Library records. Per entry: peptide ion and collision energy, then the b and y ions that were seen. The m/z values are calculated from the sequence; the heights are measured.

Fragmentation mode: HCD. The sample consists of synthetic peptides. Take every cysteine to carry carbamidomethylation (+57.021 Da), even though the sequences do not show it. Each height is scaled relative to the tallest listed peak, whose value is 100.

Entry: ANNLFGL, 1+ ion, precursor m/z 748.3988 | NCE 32
[
186.087:49 = b2
189.123:3 = y2
300.130:100 = b3
336.192:7 = y3
413.214:29 = b4
449.276:2 = y4
560.283:8 = b5
617.304:3 = b6
]

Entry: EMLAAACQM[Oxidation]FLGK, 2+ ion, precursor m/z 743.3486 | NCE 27
[
147.113:6 = y1
204.134:42 = y2
261.090:59 = b2
317.218:14 = y3
374.174:34 = b3
445.212:14 = b4
450.209:6 = y7 2+
464.287:14 = y4
485.728:5 = y8 2+
516.249:13 = b5
521.246:12 = y9 2+
556.765:10 = y10 2+
587.286:8 = b6
611.322:11 = y5
613.307:21 = y11 2+
678.827:1 = y12 2+
739.381:17 = y6
747.316:3 = b7
899.411:58 = y7
970.448:100 = y8
1041.486:93 = y9
1112.523:63 = y10
1169.479:4 = b10
1225.607:17 = y11
1282.563:3 = b11
]

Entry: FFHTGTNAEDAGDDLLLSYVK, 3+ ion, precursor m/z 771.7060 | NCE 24
[
147.113:24 = y1
246.181:16 = y2
403.185:4 = b7 2+
409.245:23 = y3
432.203:6 = b3
438.704:14 = b8 2+
496.277:70 = y4
503.225:20 = b9 2+
533.251:5 = b4
560.738:77 = b10 2+
596.257:27 = b11 2+
597.324:6 = y11 2+
609.361:74 = y5
624.768:8 = b12 2+
654.838:6 = y12 2+
682.281:11 = b13 2+
719.359:2 = y13 2+
722.445:70 = y6
739.795:33 = b14 2+
754.878:2 = y14 2+
796.337:23 = b15 2+
805.363:19 = b7
835.529:23 = y7
852.879:12 = b16 2+
876.400:37 = b8
909.421:4 = b17 2+
950.556:32 = y8
1005.442:24 = b9
1065.583:27 = y9
1120.469:26 = b10
1122.604:100 = y10
1191.506:8 = b11
1193.641:29 = y11
1248.528:3 = b12
1308.668:28 = y12
1437.711:4 = y13
1478.582:7 = b14
1591.666:2 = b15
]

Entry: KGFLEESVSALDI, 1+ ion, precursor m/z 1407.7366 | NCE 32
[
333.192:9 = b3
446.276:37 = b4
575.319:62 = b5
704.361:67 = b6
791.393:64 = b7
890.462:100 = b8
977.494:39 = b9
1048.531:52 = b10
1161.615:59 = b11
1276.642:53 = b12
]

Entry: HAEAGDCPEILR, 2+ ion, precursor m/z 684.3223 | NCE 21
[
175.119:7 = y1
209.103:100 = b2
288.203:5 = y2
338.146:25 = b3
401.287:6 = y3
409.183:20 = b4
466.204:6 = b5
515.753:3 = y9 2+
581.231:33 = b6
615.793:10 = y11 2+
627.382:11 = y5
741.262:9 = b7
787.413:43 = y6
902.440:5 = y7
959.461:28 = y8
967.357:5 = b9
1030.499:35 = y9
1080.442:5 = b10
1159.541:86 = y10
1193.526:4 = b11
1230.578:23 = y11
]

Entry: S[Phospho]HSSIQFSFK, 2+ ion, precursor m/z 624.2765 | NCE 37
[
147.113:100 = y1
294.181:78 = y2
305.065:30 = b2
381.213:62 = y3
479.129:5 = b4
528.282:41 = y4
656.340:13 = y5
720.271:7 = b6
943.488:41 = y8
]

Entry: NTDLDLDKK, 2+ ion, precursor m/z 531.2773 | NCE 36
[
147.113:29 = y1
216.098:65 = b2
275.208:100 = y2
331.125:17 = b3
366.219:12 = y6 2+
390.235:35 = y3
423.732:5 = y7 2+
444.209:4 = b4
458.225:4 = b8 2+
474.256:16 = y8 2+
503.319:49 = y4
559.236:4 = b5
618.346:66 = y5
672.320:2 = b6
731.430:66 = y6
846.457:97 = y7
915.442:1 = b8
947.504:24 = y8
]

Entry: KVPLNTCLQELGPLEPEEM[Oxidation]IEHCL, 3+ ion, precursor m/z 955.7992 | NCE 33
[
132.102:2 = y1
228.171:35 = b2
292.133:31 = y2
336.163:1 = y5 2+
407.218:2 = b7 2+
409.680:2 = y6 2+
429.191:64 = y3
438.307:6 = b4
463.760:5 = b8 2+
527.789:8 = b9 2+
552.350:5 = b5
558.234:22 = y4
587.249:64 = y9 2+
592.311:22 = b10 2+
648.853:2 = b11 2+
651.771:2 = y10 2+
653.398:4 = b6
671.318:18 = y5
677.363:9 = b12 2+
725.890:6 = b13 2+
756.839:18 = y12 2+
782.432:5 = b14 2+
785.350:5 = y13 2+
813.429:11 = b7
818.354:28 = y6
926.513:18 = b8
947.396:14 = y7
1054.571:15 = b9
1076.439:7 = y8
1173.491:100 = y9
1183.614:26 = b10
1214.545:2 = y20 2+
1296.698:16 = b11
1302.534:9 = y10
1353.719:21 = b12
1415.618:2 = y11
1512.671:2 = y12
]

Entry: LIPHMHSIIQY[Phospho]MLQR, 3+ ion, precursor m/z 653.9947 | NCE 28
[
175.119:4 = y1
227.175:9 = b2
303.178:3 = y2
408.713:7 = b7 2+
416.262:5 = y3
459.699:5 = y6 2+
465.255:2 = b8 2+
516.241:8 = y7 2+
547.302:6 = y4
750.349:8 = y11 2+
772.861:1 = b12 2+
790.332:15 = y5
816.419:7 = b7
818.878:9 = y12 2+
867.404:100 = y13 2+
918.390:11 = y6
929.503:2 = b8
1031.474:10 = y7
1231.590:2 = y9
1368.649:2 = y10
1499.690:3 = y11
]

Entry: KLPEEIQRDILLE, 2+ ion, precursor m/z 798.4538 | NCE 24
[
242.186:30 = b2
261.145:20 = y2
611.843:30 = b10 2+
668.385:80 = b11 2+
677.864:100 = y11 2+
724.927:90 = b12 2+
734.406:20 = y12 2+
1354.721:40 = y11
]

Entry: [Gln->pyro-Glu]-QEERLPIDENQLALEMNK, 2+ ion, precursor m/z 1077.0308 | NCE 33
[
147.113:34 = y1
261.156:99 = y2
370.124:3 = b3
392.196:78 = y3
521.239:57 = y4
526.226:38 = b4
547.262:5 = b9 2+
604.283:12 = b10 2+
634.323:42 = y5
639.310:67 = b5
668.312:68 = b11 2+
705.360:35 = y6
724.854:28 = b12 2+
736.362:3 = b6
760.373:9 = b13 2+
818.444:11 = y7
849.446:62 = b7
881.436:4 = b15 2+
892.472:8 = y15 2+
946.503:3 = y8
946.957:2 = b16 2+
956.993:4 = y16 2+
964.473:100 = b8
1060.546:4 = y9
1093.516:28 = b9
1189.588:12 = y10
1207.559:21 = b10
1304.615:2 = y11
1335.618:45 = b11
1448.702:24 = b12
1519.739:37 = b13
1632.823:15 = b14
1761.865:24 = b15
1892.906:4 = b16
]

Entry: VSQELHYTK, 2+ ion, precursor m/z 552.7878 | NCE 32
[
147.113:22 = y1
187.108:27 = b2
248.160:23 = y2
315.166:4 = b3
331.187:2 = y5 2+
411.224:39 = y3
444.209:10 = b4
459.738:18 = y7 2+
503.254:100 = y8 2+
548.283:41 = y4
557.293:2 = b5
661.367:39 = y5
694.352:7 = b6
790.409:63 = y6
857.415:6 = b7
918.468:39 = y7
958.463:5 = b8
1005.500:85 = y8
]

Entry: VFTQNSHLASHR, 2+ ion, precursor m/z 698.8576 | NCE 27
[
175.119:26 = y1
247.144:24 = b2
312.178:13 = y2
348.192:6 = b3
399.210:28 = y3
470.247:49 = y4
476.250:5 = b4
525.265:17 = y9 2+
575.789:100 = y10 2+
583.331:22 = y5
649.323:47 = y11 2+
677.325:8 = b6
720.390:23 = y6
807.422:24 = y7
814.384:11 = b7
921.465:34 = y8
927.468:22 = b8
998.505:14 = b9
1049.524:18 = y9
1085.537:9 = b10
1150.571:22 = y10
1222.596:11 = b11
]

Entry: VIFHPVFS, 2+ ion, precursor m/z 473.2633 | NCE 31
[
106.050:53 = y1
213.160:39 = b2
253.118:68 = y2
297.674:2 = b5 2+
347.208:4 = b6 2+
352.187:4 = y3
360.228:17 = b3
449.239:100 = y4
497.287:64 = b4
586.298:9 = y5
594.340:37 = b5
693.408:65 = b6
733.367:26 = y6
840.477:11 = b7
846.451:19 = y7
]